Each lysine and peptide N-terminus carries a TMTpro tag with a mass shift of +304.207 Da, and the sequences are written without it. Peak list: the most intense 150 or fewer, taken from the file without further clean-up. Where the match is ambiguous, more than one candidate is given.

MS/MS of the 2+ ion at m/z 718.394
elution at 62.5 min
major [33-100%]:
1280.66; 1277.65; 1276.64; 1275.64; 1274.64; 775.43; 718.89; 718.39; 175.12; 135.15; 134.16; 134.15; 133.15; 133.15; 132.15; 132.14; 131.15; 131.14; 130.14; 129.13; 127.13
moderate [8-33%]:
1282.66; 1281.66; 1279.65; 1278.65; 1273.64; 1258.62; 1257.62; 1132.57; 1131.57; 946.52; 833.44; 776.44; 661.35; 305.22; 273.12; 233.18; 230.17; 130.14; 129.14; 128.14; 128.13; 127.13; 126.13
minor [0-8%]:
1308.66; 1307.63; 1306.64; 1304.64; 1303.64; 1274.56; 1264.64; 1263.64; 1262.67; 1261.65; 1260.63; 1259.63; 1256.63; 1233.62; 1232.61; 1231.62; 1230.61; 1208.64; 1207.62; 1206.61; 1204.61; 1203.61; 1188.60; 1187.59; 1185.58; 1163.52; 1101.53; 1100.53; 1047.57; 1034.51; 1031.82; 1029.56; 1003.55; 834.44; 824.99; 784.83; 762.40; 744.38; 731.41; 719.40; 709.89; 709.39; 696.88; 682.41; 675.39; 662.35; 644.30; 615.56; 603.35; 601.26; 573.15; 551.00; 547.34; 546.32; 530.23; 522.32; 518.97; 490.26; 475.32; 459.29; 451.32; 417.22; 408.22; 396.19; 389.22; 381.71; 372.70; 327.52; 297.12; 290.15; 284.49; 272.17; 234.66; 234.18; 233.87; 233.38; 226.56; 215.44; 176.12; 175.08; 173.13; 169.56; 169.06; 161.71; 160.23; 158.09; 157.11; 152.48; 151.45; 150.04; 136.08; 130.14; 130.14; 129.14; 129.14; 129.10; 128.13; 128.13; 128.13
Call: PGSDTALTVDR
Certainty: 99%
Mods: only the fixed ones | Explained intensity: 66% | Protein: Transmembrane and coiled-coil domain protein 3 (Tmcc3, Q8R310) | Protein positions: 2-12
Identified fragments: 718.39 (precursor²⁺); 133.15 (reporter ion); 718.89 (precursor²⁺ isotope); 131.15 (reporter ion); 131.14 (reporter ion); 134.16 (reporter ion); 135.15 (reporter ion); 133.15 (reporter ion); 132.14 (reporter ion); 132.15 (reporter ion); 175.12 (y1); 134.15 (reporter ion); 775.43 (y7); 127.13 (reporter ion); 130.14 (reporter ion); 129.13 (reporter ion); 128.14 (reporter ion); 126.13 (reporter ion); 128.13 (reporter ion); 130.14 (reporter ion); 129.14 (reporter ion); 833.44 (b6); 305.22 (cleaved tag); 127.13 (reporter ion); 661.35 (b4); 776.44 (y7 isotope); 273.12 (y2-NH3); 946.52 (b7); 762.40 (b5); 490.26 (y4); 1034.51 (y10); 1029.56 (b8-H2O); 719.40 (precursor²⁺ 2nd isotope); 1047.57 (b8); 546.32 (b3); 290.15 (y2); 834.44 (b6 isotope); 709.89 (precursor-H2O²⁺ isotope); 158.09 (y1-NH3); 176.12 (y1 isotope); 709.39 (precursor-H2O²⁺); 459.29 (b2); 129.14 (reporter ion); 130.14 (reporter ion); 130.14 (reporter ion); 662.35 (b4 isotope); 389.22 (y3); 603.35 (y5); 128.13 (reporter ion); 128.13 (reporter ion); 157.11 (y1-H2O); 129.14 (reporter ion); 128.13 (reporter ion); 744.38 (b5-H2O)

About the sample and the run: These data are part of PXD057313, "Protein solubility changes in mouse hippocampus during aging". The sample under study is from Mus musculus. The sample: run type: fraction series; material: hippocampus; fraction: 27. The proteins were cleaved with trypsin. The instrument was Orbitrap Exploris 480, and the fragmentation method was HCD.